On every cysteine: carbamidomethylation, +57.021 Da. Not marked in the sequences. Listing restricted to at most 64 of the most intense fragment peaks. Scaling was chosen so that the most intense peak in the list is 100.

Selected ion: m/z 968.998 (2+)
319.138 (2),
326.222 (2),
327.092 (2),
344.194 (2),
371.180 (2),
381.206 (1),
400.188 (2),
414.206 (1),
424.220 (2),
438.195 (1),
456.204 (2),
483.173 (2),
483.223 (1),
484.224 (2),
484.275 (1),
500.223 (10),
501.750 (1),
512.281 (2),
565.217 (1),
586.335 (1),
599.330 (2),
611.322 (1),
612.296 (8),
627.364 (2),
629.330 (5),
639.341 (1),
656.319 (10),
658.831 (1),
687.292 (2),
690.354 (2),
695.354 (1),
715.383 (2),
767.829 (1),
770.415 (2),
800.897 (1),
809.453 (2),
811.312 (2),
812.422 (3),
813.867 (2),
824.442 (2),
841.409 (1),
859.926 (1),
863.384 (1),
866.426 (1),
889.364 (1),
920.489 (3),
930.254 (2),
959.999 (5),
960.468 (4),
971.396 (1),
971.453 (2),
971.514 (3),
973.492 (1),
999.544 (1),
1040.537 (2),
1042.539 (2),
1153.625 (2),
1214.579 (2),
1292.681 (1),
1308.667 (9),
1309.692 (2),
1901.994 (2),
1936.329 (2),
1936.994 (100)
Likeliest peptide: DGLNTKPSQVLQGVWASH
Reliability: strong, 90%
Theoretical neutral mass: 1935.9803 Da | Bond coverage: 7 of 17 | Protein match: Integrin alpha-8 (ITGA8, P53708) | Protein positions: 427-444 | Protein's organism: Homo sapiens | Measured neutral mass: 1935.981 Da
What each peak is: 344.19 [NTK internal]; 400.19 [b4]; 483.22 [b5-H2O]; 500.22 [y4]; 611.32 [b6-H2O]; 612.30 [b6-NH3]; 629.33 [b6]; 656.32 [y6]; 812.42 [b15^2+]; 960.00 [prec-H2O^2+]; 960.47 [prec-NH3^2+]; 1040.54 [b10]; 1153.63 [b11]; 1308.67 [y12]; 1936.99 [prec]

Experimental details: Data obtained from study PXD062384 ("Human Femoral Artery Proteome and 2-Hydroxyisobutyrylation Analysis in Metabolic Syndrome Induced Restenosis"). The biological material was derived from Homo sapiens. Peptides were produced with trypsin as the protease. These spectra were measured on timsTOF Pro. Processing: isotope clusters collapsed and converted to charge 1; other peaks left as measured.